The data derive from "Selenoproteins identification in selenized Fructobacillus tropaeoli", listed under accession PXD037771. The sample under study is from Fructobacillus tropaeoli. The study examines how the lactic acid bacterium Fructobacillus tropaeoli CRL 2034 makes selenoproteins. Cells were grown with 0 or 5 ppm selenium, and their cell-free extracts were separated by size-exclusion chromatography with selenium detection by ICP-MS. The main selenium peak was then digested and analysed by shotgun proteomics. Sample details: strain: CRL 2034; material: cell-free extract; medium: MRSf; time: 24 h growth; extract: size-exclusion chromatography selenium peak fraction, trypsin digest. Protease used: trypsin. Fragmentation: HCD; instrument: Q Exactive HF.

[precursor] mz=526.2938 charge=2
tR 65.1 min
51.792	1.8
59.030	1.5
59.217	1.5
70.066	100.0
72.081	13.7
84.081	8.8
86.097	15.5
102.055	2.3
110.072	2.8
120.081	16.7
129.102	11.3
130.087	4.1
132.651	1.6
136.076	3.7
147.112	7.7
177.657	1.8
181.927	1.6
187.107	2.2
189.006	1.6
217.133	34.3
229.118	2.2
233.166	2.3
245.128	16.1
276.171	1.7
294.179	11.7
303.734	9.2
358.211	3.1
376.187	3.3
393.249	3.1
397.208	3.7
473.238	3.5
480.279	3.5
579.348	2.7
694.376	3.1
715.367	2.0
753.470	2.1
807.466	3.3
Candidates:
  PFLDVSVFK, high, 99%
PTMs: none
Error: -1.8 ppm
Intensity explained: 87%
From protein: MFS family (AraJ) (FTRO_0070430, A0A3F3HCB3)
Protein positions: 271-279
Fragment ions: P immonium 70.066 | V immonium 72.081 | K-17 immonium 84.081 | L/I immonium 86.097 | F immonium 120.081 | y1-18 129.102 | y1-17 130.087 | y1 147.112 | internal-VS 187.107 | a2 217.133 | internal-LD 229.118 | b2 245.128 | y2-18 276.171 | y2 294.179 | b3 358.211 | internal-FLD 376.187 | y3 393.249 | b4 473.238 | y4 480.279 | y5 579.348 | y6 694.376 | y7 807.466